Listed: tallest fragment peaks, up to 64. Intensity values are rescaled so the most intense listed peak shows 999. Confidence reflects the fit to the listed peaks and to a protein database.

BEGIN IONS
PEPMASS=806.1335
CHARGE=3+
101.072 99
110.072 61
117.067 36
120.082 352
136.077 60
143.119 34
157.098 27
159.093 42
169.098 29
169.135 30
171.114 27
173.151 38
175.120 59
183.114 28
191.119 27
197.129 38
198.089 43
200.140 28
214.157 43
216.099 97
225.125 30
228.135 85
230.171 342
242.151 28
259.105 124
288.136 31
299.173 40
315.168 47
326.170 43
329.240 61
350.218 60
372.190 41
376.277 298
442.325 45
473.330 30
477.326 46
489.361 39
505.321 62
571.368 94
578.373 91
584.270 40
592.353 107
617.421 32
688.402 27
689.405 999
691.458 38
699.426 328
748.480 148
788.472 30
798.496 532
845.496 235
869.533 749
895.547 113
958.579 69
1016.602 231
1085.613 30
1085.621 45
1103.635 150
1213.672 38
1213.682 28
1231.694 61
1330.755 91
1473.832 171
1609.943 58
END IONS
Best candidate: [TMT6plex]-VLEQVAFSQVQIGVPSEK[TMT6plex]
Chance of being right: 99%
Mods: a TMT 6/10/11-plex tag on the N-terminus and a TMT 6/10/11-plex tag on K18 | Molecular formula: C104[13C]8H184N24[15N]2O32 | Calculated monoisotopic mass: 2415.3779 Da | Intensity explained: 78% | Bond coverage: 17 of 17 | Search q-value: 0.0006 | Species: Cupriavidus necator | Neutral mass: 2415.379 Da
Matched peaks: 101.072 [immonium Q], 120.082 [immonium F], 143.119 [int. VA-CO], 157.098 [int. GV], 169.135 [int. VP-CO], 171.114 [int. VA], 197.129 [int. VP], 198.089 [int. SQ-H2O], 200.140 [int. QV-CO], 214.157 [int. QI-CO], 216.099 [int. SQ], 228.135 [int. QV], 230.171 [tag ion], 242.151 [int. QI], 299.173 [int. QVA], 315.168 [int. SQV], 329.240 [b1], 376.277 [y1], 442.325 [b2], 505.321 [y2], 571.368 [b3], 592.353 [y3], 689.405 [y4], 699.426 [b4], 788.472 [y5], 798.496 [b5], 845.496 [y6], 869.533 [b6], 958.579 [y7], 1016.602 [b7], 1085.621 [b8-H2O], 1103.635 [b8], 1213.682 [b9-H2O], 1231.694 [b9], 1330.755 [b10]

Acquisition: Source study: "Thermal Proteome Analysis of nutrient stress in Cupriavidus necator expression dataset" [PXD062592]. Sample species: Cupriavidus necator H16. Sample conditions: strain: H16; material: cells. Digest: trypsin. Acquired on Q Exactive. Peaks come from MaxQuant's processed lists, in which most multiply charged fragments are given as 1+.